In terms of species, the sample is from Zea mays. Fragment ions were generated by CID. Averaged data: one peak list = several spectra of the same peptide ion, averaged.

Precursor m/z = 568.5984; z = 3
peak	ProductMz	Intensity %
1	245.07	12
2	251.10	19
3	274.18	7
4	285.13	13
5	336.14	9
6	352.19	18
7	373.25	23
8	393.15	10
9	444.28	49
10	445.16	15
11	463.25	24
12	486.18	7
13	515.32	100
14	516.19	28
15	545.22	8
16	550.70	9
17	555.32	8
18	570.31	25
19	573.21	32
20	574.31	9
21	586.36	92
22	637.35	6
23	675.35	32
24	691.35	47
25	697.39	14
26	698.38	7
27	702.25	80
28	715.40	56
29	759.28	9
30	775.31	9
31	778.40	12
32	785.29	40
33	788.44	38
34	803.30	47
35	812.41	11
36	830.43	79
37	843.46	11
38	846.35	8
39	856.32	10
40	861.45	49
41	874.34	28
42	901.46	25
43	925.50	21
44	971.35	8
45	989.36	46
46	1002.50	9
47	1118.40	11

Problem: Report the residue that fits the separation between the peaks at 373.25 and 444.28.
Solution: The match is alanine (A): gap 71.03, residue mass 71.04.

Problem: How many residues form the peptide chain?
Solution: 16 amino acid residues.

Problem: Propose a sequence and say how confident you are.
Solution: HFC(cam)AGETADEAAAVVR [0.99]

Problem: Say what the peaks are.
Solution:
mz,ion
274.18,y2
373.25,y3
444.28,y4
515.32,y5
586.36,y6
715.40,y7
830.43,y8
901.46,y9
1002.50,y10
285.13,b2
445.16,b3
516.19,b4
573.21,b5
702.25,b6
803.30,b7
874.34,b8
989.36,b9
1118.40,b10
697.39,y7-18
812.41,y8-18
785.29,b7-18
393.15,b7-18^2+
856.32,b8-18
971.35,b9-18
486.18,b9-18^2+
550.70,b10-18^2+
545.22,a5
775.31,a7
846.35,a8
245.07,int DE
698.38,y7-18 iso1

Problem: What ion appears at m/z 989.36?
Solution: m/z: 989.36 | Ion: b9 | Description: the first 9 residues (HFCAGETAD), charge 1+

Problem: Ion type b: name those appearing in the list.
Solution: b2, b3, b4, b5, b6, b7, b8, b9 and b10.

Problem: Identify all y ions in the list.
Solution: y2, y3, y4, y5, y6, y7, y8, y9 and y10.